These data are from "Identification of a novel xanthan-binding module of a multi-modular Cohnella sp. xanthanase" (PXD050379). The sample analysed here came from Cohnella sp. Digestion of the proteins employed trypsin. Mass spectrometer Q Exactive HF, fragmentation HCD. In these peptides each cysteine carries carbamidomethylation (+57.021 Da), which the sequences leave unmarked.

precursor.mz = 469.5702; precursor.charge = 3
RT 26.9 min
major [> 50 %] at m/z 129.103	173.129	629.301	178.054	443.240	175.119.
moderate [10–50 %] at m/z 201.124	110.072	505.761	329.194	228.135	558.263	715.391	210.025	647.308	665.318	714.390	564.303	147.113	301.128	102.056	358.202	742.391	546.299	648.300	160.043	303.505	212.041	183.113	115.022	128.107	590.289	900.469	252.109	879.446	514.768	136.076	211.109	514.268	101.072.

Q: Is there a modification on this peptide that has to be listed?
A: No, none to report.

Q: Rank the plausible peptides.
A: INHYHIADNPGR - almost certain, 99%

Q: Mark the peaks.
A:
175.119: y_1
329.194: y_3
443.240: y_4
558.263: y_5
629.301: y_6
742.391: y_7
879.446: y_8
590.289: y_10++
647.308: y_11++
228.135: b_2
665.318: b_5
211.109: b_2-NH3
110.072: imm H
136.076: imm Y

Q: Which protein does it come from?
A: Hydroxypyruvate isomerase (DFP98_104273, A0A3D9KGC3, Cohnella phaseoli), residues 192 to 203; number of other genes with the same peptide: 1.

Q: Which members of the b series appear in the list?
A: b2 and b5.

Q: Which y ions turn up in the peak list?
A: y1, y3, y4, y5, y6, y7, y8, y10 and y11.

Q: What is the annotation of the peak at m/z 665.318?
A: m/z 665.318 corresponds to b_5, i.e. the first 5 residues (INHYH), charge 1+.